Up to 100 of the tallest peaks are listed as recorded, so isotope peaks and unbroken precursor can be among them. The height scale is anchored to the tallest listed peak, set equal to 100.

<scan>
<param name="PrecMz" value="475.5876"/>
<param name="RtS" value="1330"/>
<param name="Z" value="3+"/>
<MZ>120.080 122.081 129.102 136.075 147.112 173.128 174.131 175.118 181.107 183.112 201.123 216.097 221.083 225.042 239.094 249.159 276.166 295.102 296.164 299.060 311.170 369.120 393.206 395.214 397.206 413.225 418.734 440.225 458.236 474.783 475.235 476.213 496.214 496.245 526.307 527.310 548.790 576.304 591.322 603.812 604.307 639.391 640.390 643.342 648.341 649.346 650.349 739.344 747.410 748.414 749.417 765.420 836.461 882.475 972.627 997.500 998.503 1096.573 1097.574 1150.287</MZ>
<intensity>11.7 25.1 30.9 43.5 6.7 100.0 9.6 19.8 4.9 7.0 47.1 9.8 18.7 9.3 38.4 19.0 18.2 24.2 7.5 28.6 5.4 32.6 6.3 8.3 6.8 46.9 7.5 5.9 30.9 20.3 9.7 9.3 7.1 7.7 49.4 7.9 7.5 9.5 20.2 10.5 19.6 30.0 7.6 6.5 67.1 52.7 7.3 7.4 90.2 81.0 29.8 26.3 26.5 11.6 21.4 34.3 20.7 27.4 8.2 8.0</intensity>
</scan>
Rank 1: LSQVDNELLHTR
Conf.: 99%
Modified residues: none | Formula: C60H101N19O21 | Calculated monoisotopic mass: 1423.7419 Da | Error: -0.7 ppm | Backbone bonds with an ion: 9 of 11 | Organism: Spironucleus salmonicida | Observed mass: 1423.741 Da | Residues the ladder does not order: L1-S2, N6-E7
Matched peaks: 173.13 (a2) | 174.13 (a2 13C) | 175.12 (y1) | 183.11 (b2-H2O) | 201.12 (b2) | 276.17 (y2) | 311.17 (b3-H2O) | 395.21 (y3-H2O) | 413.23 (y3) | 526.31 (y4) | 527.31 (y4 13C) | 548.79 (y9^2) | 603.81 (y10-H2O^2) | 604.31 (y10-NH3^2) | 639.39 (y5) | 640.39 (y5 13C) | 882.48 (y7) | 997.50 (y8) | 998.50 (y8 13C) | 1096.57 (y9) | 1097.57 (y9 13C)

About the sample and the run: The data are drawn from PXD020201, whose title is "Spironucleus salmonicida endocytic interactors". Organism(s): Spironucleus salmonicida. The sample: extract: native anti-HA co-immunoprecipitation eluate. The proteins underwent trypsin digestion. Instrument of acquisition: Orbitrap Fusion Lumos.